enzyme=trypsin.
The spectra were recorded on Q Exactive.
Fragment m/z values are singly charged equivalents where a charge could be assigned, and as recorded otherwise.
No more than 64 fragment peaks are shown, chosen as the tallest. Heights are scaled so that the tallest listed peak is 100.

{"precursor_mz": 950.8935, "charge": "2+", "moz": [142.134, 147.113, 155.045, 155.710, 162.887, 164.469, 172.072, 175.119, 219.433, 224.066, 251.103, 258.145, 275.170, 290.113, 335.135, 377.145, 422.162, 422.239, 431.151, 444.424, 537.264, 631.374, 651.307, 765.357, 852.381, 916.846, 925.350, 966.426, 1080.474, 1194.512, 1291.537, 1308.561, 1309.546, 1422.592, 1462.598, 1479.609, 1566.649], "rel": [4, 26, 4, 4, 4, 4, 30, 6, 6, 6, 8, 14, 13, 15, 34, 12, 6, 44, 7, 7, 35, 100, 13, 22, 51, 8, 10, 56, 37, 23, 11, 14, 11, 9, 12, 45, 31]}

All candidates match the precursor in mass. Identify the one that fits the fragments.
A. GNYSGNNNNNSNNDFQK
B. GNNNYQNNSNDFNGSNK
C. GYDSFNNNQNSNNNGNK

Pick A, GNYSGNNNNNSNNDFQK.

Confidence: secure
Fragment assignments: 147.113 = y1, 155.045 = b2-NH3, 172.072 = b2, 251.103 = YS internal, 258.145 = y2-NH3, 275.170 = y2, 335.135 = b3, 377.145 = NDF internal, 422.162 = b4, 422.239 = y3, 431.151 = SNND internal, 537.264 = y4, 651.307 = y5, 765.357 = y6, 852.381 = y7, 966.426 = y8, 1080.474 = y9, 1194.512 = y10, 1291.537 = y11-NH3, 1308.561 = y11, 1422.592 = y12, 1462.598 = y13-NH3, 1479.609 = y13, 1566.649 = y14